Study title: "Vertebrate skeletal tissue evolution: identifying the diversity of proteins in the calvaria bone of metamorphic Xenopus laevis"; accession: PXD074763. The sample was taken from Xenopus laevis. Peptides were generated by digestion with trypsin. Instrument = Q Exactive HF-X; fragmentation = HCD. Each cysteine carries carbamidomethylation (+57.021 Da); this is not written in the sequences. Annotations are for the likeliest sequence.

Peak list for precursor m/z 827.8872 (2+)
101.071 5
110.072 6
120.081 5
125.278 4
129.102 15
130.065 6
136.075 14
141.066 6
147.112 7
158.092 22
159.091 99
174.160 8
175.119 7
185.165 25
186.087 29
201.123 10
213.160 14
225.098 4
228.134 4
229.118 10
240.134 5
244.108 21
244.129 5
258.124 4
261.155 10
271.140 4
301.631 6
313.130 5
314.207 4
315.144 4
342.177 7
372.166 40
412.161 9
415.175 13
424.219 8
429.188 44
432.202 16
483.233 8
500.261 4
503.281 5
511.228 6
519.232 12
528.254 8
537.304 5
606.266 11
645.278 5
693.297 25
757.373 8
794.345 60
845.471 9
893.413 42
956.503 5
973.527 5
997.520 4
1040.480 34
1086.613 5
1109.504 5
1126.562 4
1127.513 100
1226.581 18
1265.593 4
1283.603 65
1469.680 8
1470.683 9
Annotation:
| m/z | ion |
|---|---|
| 1127.513 | y10 |
| 159.091 | imm W |
| 1283.603 | y12 |
| 794.345 | y7 |
| 429.188 | b4 |
| 893.413 | y8 |
| 372.166 | b3 |
| 1040.480 | y9 |
| 186.087 | b2 |
| 693.297 | y6 |
| 158.092 | a2 |
| 244.108 | internal WG |
| 1226.581 | y11 |
| 432.202 | y3 |
| 415.175 | y3-NH3 |
| 519.232 | y4 |
| 606.266 | y5 |
| 201.123 | internal VT |
| 412.161 | b4-NH3 |
| 1470.683 | y13 M+1 |
| 528.254 | b5 |
| 1469.680 | y13 |
| 175.119 | y1 |
| 511.228 | b5-NH3 |
| 120.081 | imm F |
| 1109.504 | y10-H2O |
| 244.129 | internal GVS |
| 258.124 | internal AW |
| 500.261 | a5 |
| 315.144 | internal AWG |
| 1265.593 | y12-H2O |
Interpretation: NAWGVSFVTSSSPCR [99%]
Intensity explained: 75%
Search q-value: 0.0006
Precursor neutral mass: 1653.760 Da
Residues the ladder does not order: N1-A2, P13-C14